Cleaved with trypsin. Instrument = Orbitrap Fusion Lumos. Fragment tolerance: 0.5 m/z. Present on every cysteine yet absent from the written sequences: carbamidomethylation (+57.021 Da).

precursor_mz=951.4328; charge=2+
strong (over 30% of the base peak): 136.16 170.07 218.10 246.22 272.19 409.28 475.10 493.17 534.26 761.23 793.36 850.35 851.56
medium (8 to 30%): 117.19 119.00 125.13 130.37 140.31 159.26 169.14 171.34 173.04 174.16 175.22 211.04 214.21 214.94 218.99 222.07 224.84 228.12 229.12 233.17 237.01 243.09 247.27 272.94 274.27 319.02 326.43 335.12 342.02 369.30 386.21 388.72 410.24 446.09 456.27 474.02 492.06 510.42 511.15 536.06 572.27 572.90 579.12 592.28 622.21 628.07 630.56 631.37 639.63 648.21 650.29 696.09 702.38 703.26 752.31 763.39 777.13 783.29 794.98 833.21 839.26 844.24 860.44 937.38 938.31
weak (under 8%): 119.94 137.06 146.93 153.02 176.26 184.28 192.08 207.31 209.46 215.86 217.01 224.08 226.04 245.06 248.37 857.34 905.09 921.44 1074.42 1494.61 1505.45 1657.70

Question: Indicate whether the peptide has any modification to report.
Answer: None to report.

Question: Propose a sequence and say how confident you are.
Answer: {"NMYTVQNNSGPYFNPR": 0.99}

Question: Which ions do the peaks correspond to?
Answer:
136.16,Y immonium
175.22,y1
218.10,a2
228.12,b2-H2O
229.12,b2-NH3
246.22,b2
272.19,y2
386.21,y3
409.28,b3
410.24,b3 13C
492.06,b4-H2O
493.17,b4-NH3
510.42,b4
592.28,b5-NH3
793.36,y6
850.35,y7
937.38,y8

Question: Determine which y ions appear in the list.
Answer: y1, y2, y3, y6, y7 and y8.